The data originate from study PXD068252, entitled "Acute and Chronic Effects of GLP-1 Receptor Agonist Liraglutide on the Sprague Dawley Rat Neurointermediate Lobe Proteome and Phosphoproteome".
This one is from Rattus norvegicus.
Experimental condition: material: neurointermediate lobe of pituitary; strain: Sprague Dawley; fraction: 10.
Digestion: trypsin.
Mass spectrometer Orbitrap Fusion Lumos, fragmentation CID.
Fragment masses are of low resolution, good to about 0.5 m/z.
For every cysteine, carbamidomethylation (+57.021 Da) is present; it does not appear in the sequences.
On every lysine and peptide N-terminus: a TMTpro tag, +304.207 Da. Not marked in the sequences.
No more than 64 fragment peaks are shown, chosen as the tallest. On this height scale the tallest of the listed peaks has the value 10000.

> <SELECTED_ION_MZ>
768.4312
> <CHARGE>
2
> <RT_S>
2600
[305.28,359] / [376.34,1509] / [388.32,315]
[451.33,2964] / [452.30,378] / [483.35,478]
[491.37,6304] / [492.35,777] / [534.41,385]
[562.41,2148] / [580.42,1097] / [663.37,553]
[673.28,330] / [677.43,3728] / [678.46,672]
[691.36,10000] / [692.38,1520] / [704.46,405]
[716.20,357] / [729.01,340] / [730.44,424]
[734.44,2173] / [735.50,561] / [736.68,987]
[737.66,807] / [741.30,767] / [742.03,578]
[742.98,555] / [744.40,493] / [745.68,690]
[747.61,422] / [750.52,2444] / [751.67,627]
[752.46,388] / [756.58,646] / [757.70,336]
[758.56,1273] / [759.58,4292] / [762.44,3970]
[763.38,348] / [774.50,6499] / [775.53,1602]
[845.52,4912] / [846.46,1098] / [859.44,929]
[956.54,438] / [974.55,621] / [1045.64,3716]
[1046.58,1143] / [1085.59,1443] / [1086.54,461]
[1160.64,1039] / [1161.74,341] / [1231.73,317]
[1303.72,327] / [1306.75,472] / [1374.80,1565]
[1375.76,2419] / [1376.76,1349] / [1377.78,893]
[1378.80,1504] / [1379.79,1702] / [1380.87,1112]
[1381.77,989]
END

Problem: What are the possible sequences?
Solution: ADAEAPPEK
ID confidence: 99%

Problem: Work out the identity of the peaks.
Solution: 691.36 (b4) | 774.50 (y4) | 491.37 (b2) | 845.52 (y5) | 759.58 (parent-H2O^2+) | 762.44 (b5) | 677.43 (y3) | 1045.64 (y7) | 451.33 (y1) | 734.44 (a5) | 562.41 (b3 or y2-H2O) | 775.53 (y4 13C) | 692.38 (b4 13C) | 376.34 (b1) | 1085.59 (b8) | 1046.58 (y7 13C) | 846.46 (y5 13C) | 580.42 (y2) | 1160.64 (y8) | 859.44 (b6) | 492.35 (b2 13C) | 678.46 (y3 13C) | 756.58 (y4-H2O) | 974.55 (y6) | 663.37 (a4) | 744.40 (b5-H2O) | 1086.54 (b8 13C) | 534.41 (a3) | 452.30 (y1 13C) | 763.38 (b5 13C) | 1161.74 (y8 13C) | 757.70 (y4-H2O 13C)

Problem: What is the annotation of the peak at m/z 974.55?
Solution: m/z 974.55 is assigned as y6, that is, the last 6 residues (EAPPEK), charge 1+.

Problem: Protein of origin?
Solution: Adipocyte enhancer-binding protein 1 (Aebp1, A2RUV9), residues 79 to 87.

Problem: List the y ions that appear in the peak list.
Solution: y1, y2, y3, y4, y5, y6, y7 and y8.